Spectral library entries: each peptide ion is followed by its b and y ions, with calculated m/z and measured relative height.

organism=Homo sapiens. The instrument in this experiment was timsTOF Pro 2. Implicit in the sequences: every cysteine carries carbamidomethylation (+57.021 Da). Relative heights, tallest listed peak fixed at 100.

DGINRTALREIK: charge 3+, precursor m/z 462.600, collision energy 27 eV
499.281 [68] [b9(2+)]  550.830 [52] [y9(2+)]  563.802 [100] [b10(2+)]  607.372 [82] [y10(2+)]  620.344 [52] [b11(2+)]  635.883 [54] [y11(2+)]  658.425 [7] [y5]  728.369 [23] [b7]  729.462 [20] [y6]  830.509 [36] [y7]

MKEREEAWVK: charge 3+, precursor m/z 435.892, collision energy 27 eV
246.181 [42] [y2]  432.261 [30] [y3]  437.708 [38] [b7(2+)]  503.298 [37] [y4]  523.767 [40] [y8(2+)]  530.748 [45] [b8(2+)]  545.286 [14] [b4]  587.814 [100] [y9(2+)]  674.329 [25] [b5]  803.372 [29] [b6]
874.409 [19] [b7]  917.484 [24] [y7]  1046.526 [14] [y8]  1060.488 [18] [b8]

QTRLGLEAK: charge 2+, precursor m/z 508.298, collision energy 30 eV
499.299 [62] [b4]  517.298 [35] [y5]  556.320 [68] [b5]  630.382 [11] [y6]  669.404 [85] [b6]  786.483 [43] [y7]  798.447 [100] [b7]  869.484 [53] [b8]  887.531 [44] [y8]

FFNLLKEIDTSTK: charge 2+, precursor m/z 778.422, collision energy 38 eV
248.160 [48] [y2]  295.144 [58] [b2]  335.193 [37] [y3]  409.187 [100] [b3]  436.240 [83] [y4]  522.271 [59] [b4]  551.267 [44] [y5]  635.355 [39] [b5]  664.351 [20] [y6]  763.450 [29] [b6]
793.394 [39] [y7]  892.493 [46] [b7]  921.489 [86] [y8]  1005.577 [25] [b8]  1034.573 [8] [y9]  1120.604 [39] [b9]  1147.657 [35] [y10]  1221.651 [9] [b10]  1261.700 [24] [y11]

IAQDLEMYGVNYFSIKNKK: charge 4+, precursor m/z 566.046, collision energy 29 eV
313.187 [13] [b3]  389.251 [10] [y3]  428.214 [48] [b4]  432.769 [17] [y7(2+)]  514.300 [7] [y8(2+)]  517.346 [11] [y4]  541.298 [17] [b5]  571.322 [19] [y9(2+)]  620.856 [26] [y10(2+)]  630.430 [11] [y5]
649.367 [63] [y11(2+)]  670.341 [39] [b6]  717.462 [14] [y6]  730.898 [100] [y12(2+)]  796.419 [33] [y13(2+)]  801.381 [43] [b7]  860.940 [28] [y14(2+)]  864.530 [33] [y7]  974.995 [13] [y16(2+)]  1021.466 [12] [b9]
1027.594 [17] [y8]  1141.636 [4] [y9]  1297.726 [12] [y11]

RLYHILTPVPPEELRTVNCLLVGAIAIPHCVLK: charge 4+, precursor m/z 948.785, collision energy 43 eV
398.745 [100] [b6(2+)]  449.269 [59] [b7(2+)]  469.268 [66] [y8(2+)]  525.810 [79] [y9(2+)]  570.315 [55] [b4]  639.374 [14] [y12(2+)]  644.382 [72] [b11(2+)]  656.355 [48] [y5]  683.399 [76] [b5]  753.408 [52] [y6]
773.425 [42] [b13(2+)]  866.492 [57] [y7]  897.531 [34] [b7]  937.529 [70] [y8]  1050.613 [9] [y9]  1093.652 [55] [b9]  1121.650 [16] [y10]  1178.671 [91] [y11]  1201.654 [56] [b20(2+)]  1258.196 [56] [b21(2+)]
1277.740 [17] [y12]  1350.240 [98] [y24(2+)]  1371.760 [35] [b24(2+)]  1390.824 [20] [y13]

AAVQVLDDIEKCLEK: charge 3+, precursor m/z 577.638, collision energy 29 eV
469.277 [45] [b5]  549.270 [20] [y4]  575.276 [7] [y9(2+)]  631.818 [72] [y10(2+)]  677.365 [29] [y5]  681.353 [100] [y11(2+)]  745.382 [34] [y12(2+)]  794.916 [33] [y13(2+)]  806.408 [38] [y6]  812.415 [12] [b8]
830.435 [29] [y14(2+)]  919.492 [17] [y7]  1034.519 [54] [y8]  1149.546 [46] [y9]  1262.630 [18] [y10]  1361.698 [3] [y11]

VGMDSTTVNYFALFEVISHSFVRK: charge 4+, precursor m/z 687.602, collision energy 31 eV
403.165 [50] [b4]  490.197 [68] [b5]  536.817 [55] [y9(2+)]  549.351 [40] [y4]  601.338 [47] [y10(2+)]  636.383 [33] [y5]  674.872 [51] [y11(2+)]  692.292 [49] [b7]  731.414 [62] [y12(2+)]  766.933 [100] [y13(2+)]
773.442 [36] [y6]  791.360 [58] [b8]  840.467 [53] [y14(2+)]  860.474 [45] [y7]  905.403 [69] [b9]  921.999 [50] [y15(2+)]  973.558 [29] [y8]  979.020 [53] [y16(2+)]  1028.554 [39] [y17(2+)]  1068.467 [60] [b10]
1079.078 [41] [y18(2+)]  1215.535 [30] [b11]  1286.572 [5] [b12]

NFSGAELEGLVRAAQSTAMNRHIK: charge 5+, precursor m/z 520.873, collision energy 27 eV
260.197 [88] [y2]  435.242 [58] [y7(2+)]  529.282 [98] [y9(2+)]  606.252 [98] [b6]  667.400 [83] [y5]  798.440 [7] [y6]  869.477 [71] [y7]  876.986 [100] [y16(2+)]

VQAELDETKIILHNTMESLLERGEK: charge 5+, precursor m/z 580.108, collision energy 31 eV
466.264 [42] [y8(2+)]  489.278 [59] [y4]  507.759 [44] [b9(2+)]  530.785 [28] [y9(2+)]  596.306 [100] [y10(2+)]  618.321 [13] [y5]  656.325 [48] [b6]  703.851 [75] [y12(2+)]  731.405 [43] [y6]  772.380 [47] [y13(2+)]
828.922 [43] [y14(2+)]  844.489 [51] [y7]  885.464 [28] [y15(2+)]  931.521 [26] [y8]  942.006 [46] [y16(2+)]  1006.054 [57] [y17(2+)]  1014.510 [35] [b9]  1027.017 [54] [b18(2+)]  1060.563 [27] [y9]  1127.594 [24] [b10]
1406.694 [33] [y12]  1543.753 [28] [y13]

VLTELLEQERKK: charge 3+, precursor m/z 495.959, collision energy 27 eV
314.207 [13] [b3]  409.230 [19] [y6(2+)]  465.772 [22] [y7(2+)]  522.314 [39] [y8(2+)]  556.334 [16] [b5]  560.352 [11] [y4]  586.835 [7] [y9(2+)]  637.359 [100] [y10(2+)]  688.410 [15] [y5]  693.901 [95] [y11(2+)]
817.453 [28] [y6]  930.537 [26] [y7]  1043.621 [13] [y8]

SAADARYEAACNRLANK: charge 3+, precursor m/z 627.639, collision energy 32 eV
261.156 [36] [y2]  332.193 [26] [y3]  345.140 [28] [b4]  432.696 [40] [b8(2+)]  438.229 [40] [y7(2+)]  445.277 [13] [y4]  468.215 [32] [b9(2+)]  473.748 [20] [y8(2+)]  503.733 [35] [b10(2+)]  509.267 [40] [y9(2+)]
572.279 [23] [b6]  601.378 [32] [y5]  655.320 [23] [y11(2+)]  715.421 [18] [y6]  718.820 [25] [b13(2+)]  735.342 [15] [b7]  768.889 [73] [y13(2+)]  775.362 [36] [b14(2+)]  810.881 [90] [b15(2+)]  826.402 [44] [y14(2+)]
861.921 [81] [y15(2+)]  864.385 [38] [b8]  867.902 [100] [b16(2+)]  875.452 [25] [y7]  897.439 [19] [y16(2+)]  935.422 [28] [b9]  946.489 [13] [y8]  1006.459 [23] [b10]  1017.526 [37] [y9]  1166.490 [14] [b11]

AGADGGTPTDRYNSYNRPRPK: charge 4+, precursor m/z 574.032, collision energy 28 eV
315.130 [100] [b4]  497.319 [54] [y4]  530.221 [31] [b7]  566.305 [54] [y9(2+)]  725.887 [71] [y11(2+)]